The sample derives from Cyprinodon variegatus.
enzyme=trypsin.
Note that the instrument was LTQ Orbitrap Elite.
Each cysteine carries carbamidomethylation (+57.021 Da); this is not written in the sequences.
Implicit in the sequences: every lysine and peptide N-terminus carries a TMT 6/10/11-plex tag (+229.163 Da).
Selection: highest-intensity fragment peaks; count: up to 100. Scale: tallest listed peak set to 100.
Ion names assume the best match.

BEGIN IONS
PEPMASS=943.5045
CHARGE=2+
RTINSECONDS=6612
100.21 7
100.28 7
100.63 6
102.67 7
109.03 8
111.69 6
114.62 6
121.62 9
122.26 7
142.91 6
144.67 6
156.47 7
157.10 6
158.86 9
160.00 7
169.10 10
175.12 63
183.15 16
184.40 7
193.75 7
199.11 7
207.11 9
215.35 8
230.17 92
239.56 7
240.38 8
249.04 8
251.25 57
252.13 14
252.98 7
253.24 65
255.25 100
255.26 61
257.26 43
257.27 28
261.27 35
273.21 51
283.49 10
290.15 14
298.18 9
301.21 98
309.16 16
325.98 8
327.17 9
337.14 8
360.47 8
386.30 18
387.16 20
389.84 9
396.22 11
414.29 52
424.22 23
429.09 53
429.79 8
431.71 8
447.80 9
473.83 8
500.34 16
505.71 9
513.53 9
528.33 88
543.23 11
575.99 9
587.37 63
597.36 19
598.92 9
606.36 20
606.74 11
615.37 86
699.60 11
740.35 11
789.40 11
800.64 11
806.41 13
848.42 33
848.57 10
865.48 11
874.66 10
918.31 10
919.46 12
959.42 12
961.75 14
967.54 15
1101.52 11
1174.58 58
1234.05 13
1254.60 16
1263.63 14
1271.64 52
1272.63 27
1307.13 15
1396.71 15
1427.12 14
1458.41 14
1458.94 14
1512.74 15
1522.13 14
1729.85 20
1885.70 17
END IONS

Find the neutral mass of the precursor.
By the relation M = (m/z − 1.00728) × 2, M is 1884.994 Da.

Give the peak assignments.
175.12 [y1]; 290.15 [y2]; 848.42 [y7]; 919.46 [y8]; 1174.58 [y11]; 1271.64 [y12]; 301.21 [b1]; 414.29 [b2]; 528.33 [b3]; 615.37 [b4]; 967.54 [b8]; 387.16 [y3-NH3]; 597.36 [b4-H2O]; 273.21 [a1]; 386.30 [a2]; 500.34 [a3]; 587.37 [a4]; 252.13 [int. PPG]; 298.18 [int. PIS]; 327.17 [int. PGTA]; 424.22 [int. PPGTA]; 230.17 [tag ion]

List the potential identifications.
  ALNSPPGTAPISFNDR 0.99

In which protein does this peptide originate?
Alanine--glyoxylate aminotransferase (A0A3Q2FHK7), residues 246 to 261.

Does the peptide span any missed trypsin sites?
Missed sites: 0.